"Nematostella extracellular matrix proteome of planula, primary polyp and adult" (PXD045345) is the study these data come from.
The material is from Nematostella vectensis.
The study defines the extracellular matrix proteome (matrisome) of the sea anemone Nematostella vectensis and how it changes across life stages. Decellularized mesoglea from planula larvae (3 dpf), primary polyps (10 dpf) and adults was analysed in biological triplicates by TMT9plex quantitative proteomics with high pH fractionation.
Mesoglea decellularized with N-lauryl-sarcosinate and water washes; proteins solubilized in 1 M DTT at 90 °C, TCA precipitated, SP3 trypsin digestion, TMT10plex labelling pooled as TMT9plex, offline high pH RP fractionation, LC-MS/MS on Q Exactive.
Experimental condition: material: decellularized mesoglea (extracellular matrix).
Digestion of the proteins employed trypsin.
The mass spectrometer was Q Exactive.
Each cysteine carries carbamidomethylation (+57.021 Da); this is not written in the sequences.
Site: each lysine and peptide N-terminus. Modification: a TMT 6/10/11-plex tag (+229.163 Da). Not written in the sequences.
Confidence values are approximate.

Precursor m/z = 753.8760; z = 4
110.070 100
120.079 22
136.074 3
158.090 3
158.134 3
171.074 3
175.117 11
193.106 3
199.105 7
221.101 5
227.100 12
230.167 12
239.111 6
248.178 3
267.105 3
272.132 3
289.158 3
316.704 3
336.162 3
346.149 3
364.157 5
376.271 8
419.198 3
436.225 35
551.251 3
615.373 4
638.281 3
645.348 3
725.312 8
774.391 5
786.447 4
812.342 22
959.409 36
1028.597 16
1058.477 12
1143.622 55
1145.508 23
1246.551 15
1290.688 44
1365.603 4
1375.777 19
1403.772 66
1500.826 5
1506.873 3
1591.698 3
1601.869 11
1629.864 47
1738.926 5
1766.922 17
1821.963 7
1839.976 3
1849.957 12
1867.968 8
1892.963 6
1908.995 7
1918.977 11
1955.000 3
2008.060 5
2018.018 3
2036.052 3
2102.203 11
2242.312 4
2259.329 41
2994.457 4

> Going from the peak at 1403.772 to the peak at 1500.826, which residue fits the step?
The residue mass of proline (P) is 97.053, which matches the gap of 97.054.

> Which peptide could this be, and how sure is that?
1. FVRPLADDFIPEHTSVFSSSDFGGR, probability 99%

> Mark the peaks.
| m/z | ion |
|---|---|
| 175.12 | y1 |
| 289.16 | y3 |
| 436.23 | y4 |
| 551.25 | y5 |
| 638.28 | y6 |
| 725.31 | y7 |
| 812.34 | y8 |
| 959.41 | y9 |
| 1058.48 | y10 |
| 1145.51 | y11 |
| 1246.55 | y12 |
| 316.70 | b3²⁺ |
| 1028.60 | b7 |
| 1143.62 | b8 |
| 1290.69 | b9 |
| 1403.77 | b10 |
| 1500.83 | b11 |
| 1629.86 | b12 |
| 1766.92 | b13 |
| 1867.97 | b14 |
| 1955.00 | b15 |
| 158.09 | y1-NH3 |
| 272.13 | y3-NH3 |
| 419.20 | y4-NH3 |
| 1365.60 | y13-H2O |
| 1591.70 | y15-H2O |
| 615.37 | b3-NH3 |
| 1849.96 | b14-H2O |
| 2036.05 | b16-H2O |
| 1375.78 | a10 |
| 1601.87 | a12 |
| 1738.93 | a13 |
| 1839.98 | a14 |
| 199.11 | internal PE-CO |
| 221.10 | internal HT-H2O |
| 227.10 | internal PE |
| 239.11 | internal HT |
| 267.11 | internal EH |
| 346.15 | internal PEH-H2O |
| 364.16 | internal PEH |
| 110.07 | immonium H |
| 120.08 | immonium F |
| 230.17 | tag ion |

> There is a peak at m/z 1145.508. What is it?
m/z 1145.508, ion y11, the last 11 residues (SVFSSSDFGGR), charge 1+.

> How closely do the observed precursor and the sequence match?
Calc. m/z 753.8818, error -7.7 ppm.

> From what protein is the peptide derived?
Rho GTPase-activating protein 5 (NEMVEDRAFT_v1g240750, A7RUA5), residues 39 to 63.

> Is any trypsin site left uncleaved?
Zero missed sites.